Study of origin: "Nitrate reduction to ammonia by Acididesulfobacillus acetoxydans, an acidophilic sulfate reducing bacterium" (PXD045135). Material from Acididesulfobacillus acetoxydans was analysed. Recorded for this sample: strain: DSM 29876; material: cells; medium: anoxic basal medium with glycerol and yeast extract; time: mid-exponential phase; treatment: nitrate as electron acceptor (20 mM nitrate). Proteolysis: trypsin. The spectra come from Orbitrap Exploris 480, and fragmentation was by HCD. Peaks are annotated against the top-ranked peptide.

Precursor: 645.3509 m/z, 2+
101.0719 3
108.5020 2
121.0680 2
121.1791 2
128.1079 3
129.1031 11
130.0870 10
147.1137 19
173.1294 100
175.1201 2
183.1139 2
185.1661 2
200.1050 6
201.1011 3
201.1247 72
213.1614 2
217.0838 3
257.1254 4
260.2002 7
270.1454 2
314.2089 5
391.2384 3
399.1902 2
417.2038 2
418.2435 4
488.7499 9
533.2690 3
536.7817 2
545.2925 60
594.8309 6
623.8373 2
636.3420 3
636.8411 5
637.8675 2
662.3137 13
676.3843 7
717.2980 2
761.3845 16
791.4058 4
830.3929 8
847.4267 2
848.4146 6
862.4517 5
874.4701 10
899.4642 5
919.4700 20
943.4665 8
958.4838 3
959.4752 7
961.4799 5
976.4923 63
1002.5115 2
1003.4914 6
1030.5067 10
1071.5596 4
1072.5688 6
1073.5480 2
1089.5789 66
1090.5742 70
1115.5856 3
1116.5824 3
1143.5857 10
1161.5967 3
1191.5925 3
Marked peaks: a2 at 173.1294, b2 at 201.1247, y10 isotope at 1090.5742, y10 at 1089.5789, y9 at 976.4923, y10(2+) at 545.2925, y8 at 919.4700, y1 at 147.1137, y1-H2O at 129.1031, b11 at 1143.5857, b10 at 1030.5067, y1-NH3 at 130.0870, y9(2+) at 488.7499, y5 at 676.3843, y2 at 260.2002, y9-NH3 at 959.4752, y11(2+) at 594.8309, precursor-NH3(2+) at 636.8411, b3 at 314.2089, b9 at 899.4642, y7 at 862.4517, y10-H2O at 1071.5596, y6 at 791.4058, y9-H2O at 958.4838, precursor-H2O(2+) at 636.3420, y3 at 391.2384, a10 at 1002.5115, b2-H2O at 183.1139, internal VL at 213.1614, internal VL-CO at 185.1661, y10-NH3(2+) at 536.7817
Possible peptides: {"TVLGGADREMLK": "very strong, 99%"}
PTMs: none; Formula: C54H96N16O18S; Calculated mass: 1288.6809 Da; Mass error: +4.9 ppm; Explained intensity: 80%; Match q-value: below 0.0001; From protein: uroporphyrinogen-III C-methyltransferase (DEACI_2418, A0A8S0X5L2); Protein's organism: Acididesulfobacillus acetoxydans; Observed mass: 1288.687 Da
Probable second peptide in the scan: VTSELVEDGVSR (2+), giving y1 at 175.1201, y4 at 418.2435, y5 at 533.2690, y6 at 662.3137, y7 at 761.3845, y8 at 874.4701, y11 at 1191.5925